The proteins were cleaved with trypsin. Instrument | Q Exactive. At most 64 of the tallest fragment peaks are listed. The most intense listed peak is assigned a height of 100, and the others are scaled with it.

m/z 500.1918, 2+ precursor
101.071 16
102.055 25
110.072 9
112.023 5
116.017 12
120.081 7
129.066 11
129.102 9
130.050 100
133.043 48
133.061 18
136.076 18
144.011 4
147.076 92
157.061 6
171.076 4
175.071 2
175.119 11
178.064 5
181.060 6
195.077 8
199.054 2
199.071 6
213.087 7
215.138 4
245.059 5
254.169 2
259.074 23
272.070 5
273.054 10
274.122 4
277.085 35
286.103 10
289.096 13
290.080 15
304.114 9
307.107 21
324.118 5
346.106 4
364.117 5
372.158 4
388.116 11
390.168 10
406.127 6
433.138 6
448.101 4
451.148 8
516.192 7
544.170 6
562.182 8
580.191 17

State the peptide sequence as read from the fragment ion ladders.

Precursor at m/z 500.1918 and 2+, hence neutral mass 998.369 Da.

Series: b; read from: N-terminus; start: a proton (1.007):
b2 175.071: +174.064 = maybe S + S
b3 304.114: +129.043 = E
b4 451.148: +147.034 = M(+15.99)
b5 580.191: +129.043 = E
Remainder from the last b ion to MH+ minus water: 401.17 = an unresolved gap

From these steps alone: <174.064>EM[Oxidation]E<401.17>.

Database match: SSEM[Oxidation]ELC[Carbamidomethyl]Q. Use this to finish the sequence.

SS weighs 174.064, for the gap of 174.064.
LC[Carbamidomethyl]Q weighs 401.173, for the gap of 401.17.
The peptide's calculated mass is 998.368 Da.

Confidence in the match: firm
Annotation:
101.071,imm(Q)
102.055,imm(E)
129.066,y_1-H2O
130.050,y_1-NH3
133.043,imm(C(cam))
147.076,y_1
157.061,b_2-H2O
175.071,b_2
259.074,int. EM[Oxidation]-H2O
274.122,int. LC[Carbamidomethyl]
277.085,int. EM[Oxidation]
286.103,b_3-H2O
289.096,y_2-H2O
290.080,y_2-NH3
304.114,b_3
307.107,y_2
346.106,int. SEM[Oxidation]-H2O
364.117,int. SEM[Oxidation]
372.158,int. M[Oxidation]EL-H2O
388.116,int. EM[Oxidation]E-H2O
390.168,int. M[Oxidation]EL
406.127,int. EM[Oxidation]E
433.138,b_4-H2O
451.148,b_4
516.192,b_5-CH4SO
562.182,b_5-H2O
580.191,b_5